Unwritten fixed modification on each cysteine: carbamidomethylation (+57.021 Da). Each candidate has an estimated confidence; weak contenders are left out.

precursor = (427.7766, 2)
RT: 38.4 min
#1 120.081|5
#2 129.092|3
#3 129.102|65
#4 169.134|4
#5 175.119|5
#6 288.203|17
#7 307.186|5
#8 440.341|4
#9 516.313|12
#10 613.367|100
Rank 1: LKPVELR
Match probability: 0.80
Peak identities: 175.119 is y1 | 288.203 is y2 | 516.313 is y4 | 613.367 is y5 | 307.186 is y5^2+

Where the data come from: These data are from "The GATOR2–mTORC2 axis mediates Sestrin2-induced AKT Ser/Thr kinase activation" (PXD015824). The biological source of the sample is Homo sapiens. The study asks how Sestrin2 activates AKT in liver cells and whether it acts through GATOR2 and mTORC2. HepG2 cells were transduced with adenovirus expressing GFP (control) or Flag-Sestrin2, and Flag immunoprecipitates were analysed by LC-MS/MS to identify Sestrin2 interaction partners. Experimental condition: strain: HepG2; material: cell lysate; extract: anti-Flag pull-down; time: 24 h after adenovirus. The peptides come from proteins digested with trypsin. These are HCD spectra acquired on Orbitrap Fusion.